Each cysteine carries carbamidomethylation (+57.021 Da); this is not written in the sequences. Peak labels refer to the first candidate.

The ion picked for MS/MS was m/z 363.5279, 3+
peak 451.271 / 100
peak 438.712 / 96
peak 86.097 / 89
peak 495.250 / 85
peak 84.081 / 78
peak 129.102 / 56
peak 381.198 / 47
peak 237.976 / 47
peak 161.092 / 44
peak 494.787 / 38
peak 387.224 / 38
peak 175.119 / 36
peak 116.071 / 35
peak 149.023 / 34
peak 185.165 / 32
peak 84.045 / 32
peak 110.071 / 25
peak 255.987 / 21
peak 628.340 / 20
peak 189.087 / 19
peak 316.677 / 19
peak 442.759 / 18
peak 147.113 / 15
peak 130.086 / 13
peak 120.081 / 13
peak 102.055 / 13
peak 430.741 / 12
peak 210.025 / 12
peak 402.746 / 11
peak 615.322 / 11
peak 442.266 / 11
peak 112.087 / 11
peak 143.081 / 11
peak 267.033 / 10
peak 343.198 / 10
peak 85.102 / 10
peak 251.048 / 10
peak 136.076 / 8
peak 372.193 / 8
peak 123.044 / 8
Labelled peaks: y1 (175.119); y5 2+ (316.677); y6 2+ (381.198); y7 2+ (438.712); y8 2+ (495.250); y5-NH3 (615.322); y6-H2O 2+ (372.193); a2 (185.165); immonium E-H2O (84.045); immonium L/I (86.097); immonium E (102.055); immonium R-NH3 (112.087)
Top candidate: VLDETARER
Certainty: very high
Alternatives: none found
Mods: none
Precursor error: -0.3 ppm
Share of listed intensity explained: 40%
Bond coverage: 5 of 8
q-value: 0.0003
Precursor neutral mass: 1087.562 Da
Residues the ladder does not order: T5-E8

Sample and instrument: Organisms in this study: Homo sapiens and Mus musculus. Enzymatic digestion was performed using trypsin. For these measurements the instrument was Q Exactive.